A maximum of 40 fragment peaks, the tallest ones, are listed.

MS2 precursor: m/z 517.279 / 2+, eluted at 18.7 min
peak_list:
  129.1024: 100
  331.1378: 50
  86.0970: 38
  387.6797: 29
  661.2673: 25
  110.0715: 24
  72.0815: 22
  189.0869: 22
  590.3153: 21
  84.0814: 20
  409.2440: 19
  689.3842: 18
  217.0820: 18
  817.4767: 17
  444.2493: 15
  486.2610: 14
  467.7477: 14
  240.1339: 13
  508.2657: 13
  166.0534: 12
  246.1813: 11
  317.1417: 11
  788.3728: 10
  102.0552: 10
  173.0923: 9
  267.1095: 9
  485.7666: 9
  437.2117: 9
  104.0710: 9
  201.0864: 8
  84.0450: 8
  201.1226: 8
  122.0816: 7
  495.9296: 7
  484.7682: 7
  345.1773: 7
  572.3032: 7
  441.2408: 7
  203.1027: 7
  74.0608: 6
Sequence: SEKVSQEKV
Estimated confidence: 99%
Molecular formula: C43H76N12O17; Calculated monoisotopic mass: 1032.5451 Da; Bond coverage: 4 of 8; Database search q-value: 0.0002; Protein match: Ectonucleoside triphosphate diphosphohydrolase 1 (ENTPD1, P49961); Protein positions: 374-382; Organism: Homo sapiens; Measured neutral mass: 1032.543 Da; Residues whose order the peaks leave open: S1-E2, S5-E7, K8-V9
Peak annotations: 72.08 imm(V), 84.05 imm(E-H2O), 84.08 imm(K-NH3), 102.06 imm(E), 189.09 a_2, 217.08 b_2, 246.18 y_2, 345.18 b_3, 409.24 y_7++, 444.25 b_4, 486.26 y_4-NH3, 572.30 y_5-H2O, 590.32 y_5, 689.38 y_6, 788.37 b_7, 817.48 y_7

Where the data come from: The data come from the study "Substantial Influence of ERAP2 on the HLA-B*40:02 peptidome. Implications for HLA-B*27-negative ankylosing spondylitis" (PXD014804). The sample was taken from Homo sapiens. Experimental condition: strain: HMy2.C1R transfected with HLA-B*40:02; material: B lymphoblastoid cells; extract: HLA class I-bound peptides (W6/32 immunoaffinity, acid elution). Which protease was used? None; the peptides were measured undigested. The mass spectrometer used was Q Exactive, with HCD as the fragmentation method.